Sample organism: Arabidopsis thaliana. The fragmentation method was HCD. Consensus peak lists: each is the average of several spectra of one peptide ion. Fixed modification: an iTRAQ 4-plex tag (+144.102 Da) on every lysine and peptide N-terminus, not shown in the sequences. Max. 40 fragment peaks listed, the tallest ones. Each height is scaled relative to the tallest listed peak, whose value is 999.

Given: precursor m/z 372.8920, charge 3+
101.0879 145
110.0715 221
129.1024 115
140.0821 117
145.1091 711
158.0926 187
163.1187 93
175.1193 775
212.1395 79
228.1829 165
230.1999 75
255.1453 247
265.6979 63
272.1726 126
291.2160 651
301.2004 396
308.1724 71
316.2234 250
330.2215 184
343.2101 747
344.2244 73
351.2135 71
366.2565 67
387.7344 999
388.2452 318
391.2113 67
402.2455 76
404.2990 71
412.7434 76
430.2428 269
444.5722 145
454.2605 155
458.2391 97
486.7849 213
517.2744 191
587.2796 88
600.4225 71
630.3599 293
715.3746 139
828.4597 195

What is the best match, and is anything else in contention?
IKEDAPR (99%)

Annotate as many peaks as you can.
cleaved tag (145.11); y(1)-NH3 (158.09); y(1) (175.12); a(1) (230.20); y(2)-NH3 (255.15); b(2)^2 (265.70); y(2) (272.17); b(3)^2 (330.22); y(3) (343.21); b(4)^2 (387.73); internal KE (402.25); y(6)^2 (430.24); y(4) (458.24); internal KED (517.27); y(5) (587.28)

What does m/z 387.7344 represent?
At m/z 387.7344 the ion is b(4)^2, which denotes the first 4 residues (IKED), charge 2+.